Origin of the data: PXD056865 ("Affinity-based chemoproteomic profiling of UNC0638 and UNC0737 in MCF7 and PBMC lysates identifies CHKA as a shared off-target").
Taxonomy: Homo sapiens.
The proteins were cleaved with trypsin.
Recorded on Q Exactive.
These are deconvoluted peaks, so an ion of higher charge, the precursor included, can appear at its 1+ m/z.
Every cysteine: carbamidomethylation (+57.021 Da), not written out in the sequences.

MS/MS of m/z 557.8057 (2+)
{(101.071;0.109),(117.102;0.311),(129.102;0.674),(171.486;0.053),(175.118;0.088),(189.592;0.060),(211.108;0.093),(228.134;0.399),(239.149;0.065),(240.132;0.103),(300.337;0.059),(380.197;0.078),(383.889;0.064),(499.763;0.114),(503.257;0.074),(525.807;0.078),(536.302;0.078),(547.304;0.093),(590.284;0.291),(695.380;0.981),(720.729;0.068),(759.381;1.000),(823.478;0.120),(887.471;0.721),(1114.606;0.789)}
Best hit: VQKPDM[Oxidation]KPR [0.99]
Modified residues: oxidation on M6 | Chemical formula: C47H83N15O14S | Calculated mass: 1113.5965 Da | Precursor error: +0.3 ppm | Matched intensity: 71% | Bond coverage: 4 of 8 | From protein: Cathepsin W (CTSW, P56202) | Measured neutral mass: 1113.597 Da | Order not fixed by the main ion series: V1-Q2, P4-D5, M6-P8
Peak assignments: 175.118 y1, 547.304 y4, 759.381 y6, 380.197 y6^2, 887.471 y7, 228.134 b2, 695.380 y6-CH4SO, 823.478 y7-CH4SO, 499.763 y8-NH3^2, 211.108 b2-NH3, 525.807 parent-CH4SO^2, 1114.606 parent, 101.071 imm. Q